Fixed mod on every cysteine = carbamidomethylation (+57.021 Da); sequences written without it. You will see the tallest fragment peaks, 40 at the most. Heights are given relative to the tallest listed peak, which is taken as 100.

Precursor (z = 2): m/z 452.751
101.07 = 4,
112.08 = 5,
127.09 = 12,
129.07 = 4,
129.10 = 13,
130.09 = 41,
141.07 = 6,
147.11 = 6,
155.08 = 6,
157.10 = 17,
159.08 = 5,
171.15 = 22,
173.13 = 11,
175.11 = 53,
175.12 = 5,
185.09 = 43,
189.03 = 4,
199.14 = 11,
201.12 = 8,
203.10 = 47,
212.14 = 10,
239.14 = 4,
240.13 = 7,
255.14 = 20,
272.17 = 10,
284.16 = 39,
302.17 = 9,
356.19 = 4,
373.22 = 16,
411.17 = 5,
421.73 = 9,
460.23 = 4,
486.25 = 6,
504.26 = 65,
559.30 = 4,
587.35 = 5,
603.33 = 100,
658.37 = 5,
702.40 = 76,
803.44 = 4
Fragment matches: VV-CO internal 171.15; TV-CO internal 173.13; a2+ 175.11; y1+ 175.12; b2-H2O+ 185.09; VV internal 199.14; TV internal 201.12; b2+ 203.10; y2-NH3+ 255.14; y2+ 272.17; b3-H2O+ 284.16; b3+ 302.17; y3-NH3+ 356.19; y3+ 373.22; y4-H2O+ 486.25; y4+ 504.26; y5+ 603.33; y6+ 702.40; y7+ 803.44
What it could be:
* TTVVMTPR, probability 0.99
Formula: C38H69N11O12S | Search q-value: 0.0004 | From protein: Prothrombin (F2, P19221) | Position in protein: 193-200 | Order not fixed by the main ion series: none

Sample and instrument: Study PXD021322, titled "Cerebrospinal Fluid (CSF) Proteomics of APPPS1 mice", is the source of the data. Biological source: Mus musculus. Experimental condition: material: cerebrospinal fluid; time: adult. Proteins were digested with trypsin. MS/MS on Q Exactive, fragmentation by HCD.